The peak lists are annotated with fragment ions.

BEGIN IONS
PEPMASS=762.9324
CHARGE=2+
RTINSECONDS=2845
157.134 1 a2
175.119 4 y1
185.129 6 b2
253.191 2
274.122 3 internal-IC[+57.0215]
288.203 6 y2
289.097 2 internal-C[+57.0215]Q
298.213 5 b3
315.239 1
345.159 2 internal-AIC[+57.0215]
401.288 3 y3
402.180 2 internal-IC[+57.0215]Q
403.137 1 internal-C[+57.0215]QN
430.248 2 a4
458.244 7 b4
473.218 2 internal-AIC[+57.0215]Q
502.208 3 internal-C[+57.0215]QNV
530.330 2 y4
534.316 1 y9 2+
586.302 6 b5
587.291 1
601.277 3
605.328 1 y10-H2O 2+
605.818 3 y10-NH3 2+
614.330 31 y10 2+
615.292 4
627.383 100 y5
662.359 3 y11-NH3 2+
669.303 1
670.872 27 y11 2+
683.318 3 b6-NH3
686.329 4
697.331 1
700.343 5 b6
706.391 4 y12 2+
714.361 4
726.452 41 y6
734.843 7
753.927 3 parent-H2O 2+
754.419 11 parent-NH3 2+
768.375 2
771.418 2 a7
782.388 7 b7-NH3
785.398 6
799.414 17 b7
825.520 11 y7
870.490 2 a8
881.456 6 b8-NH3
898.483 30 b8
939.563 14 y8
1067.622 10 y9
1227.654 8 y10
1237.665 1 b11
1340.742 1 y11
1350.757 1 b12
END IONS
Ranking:
- IAIC[+57.0215]QNVVPEILR (prob. 99%)
Mods: carbamidomethylation on C4
Calculated monoisotopic mass: 1523.8494 Da
Error: +0.6 ppm
Share of listed intensity explained: 92%
Neutral mass: 1523.850 Da
Stretches of unproven order: none

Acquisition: The sample: run type: standard. Peptide fragmentation: HCD. The peptides are synthetic standards.